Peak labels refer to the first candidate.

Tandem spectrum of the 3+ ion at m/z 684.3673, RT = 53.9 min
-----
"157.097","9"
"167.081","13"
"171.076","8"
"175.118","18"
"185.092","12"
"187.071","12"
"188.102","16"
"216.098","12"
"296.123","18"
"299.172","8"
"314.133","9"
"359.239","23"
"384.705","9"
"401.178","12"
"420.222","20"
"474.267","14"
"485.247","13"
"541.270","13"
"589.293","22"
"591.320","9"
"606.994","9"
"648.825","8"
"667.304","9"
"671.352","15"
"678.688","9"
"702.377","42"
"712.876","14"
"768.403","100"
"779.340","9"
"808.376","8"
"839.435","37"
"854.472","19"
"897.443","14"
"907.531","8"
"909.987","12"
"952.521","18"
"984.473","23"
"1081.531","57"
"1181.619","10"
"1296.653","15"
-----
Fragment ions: 175.118 [y1 +R], 359.239 [y3 +AL], 474.267 [y4 +D], 589.293 [y5 +D], 702.377 [y6 +L], 839.435 [y7 +H], 420.222 [y7²⁺], 952.521 [y8 +L], 1181.619 [y10 +TQ], 591.320 [y10²⁺], 1296.653 [y11 +D], 648.825 [y11²⁺], 712.876 [y12²⁺ +K], 854.472 [y15²⁺ +GIL], 216.098 [b2 +NT], 401.178 [b4 +QG], 909.987 [y16-NH3²⁺], 188.102 [a2], 678.688 [precursor-NH3³⁺], 187.071 [int(DA)], 299.172 [int(QGI)]
ID: NTQGILKDTQLHLDDALR, almost certain
Monoisotopic mass: 2050.0807 Da
Precursor mass error: -0.3 ppm
Neutral mass: 2050.080 Da
Order taken from the database: N1-T2, T9-Q10, A16-L17

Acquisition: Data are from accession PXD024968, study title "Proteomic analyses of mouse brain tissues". Organism(s): Mus musculus. The peptides come from proteins digested with trypsin. Instrument: Q Exactive HF; fragmentation: HCD.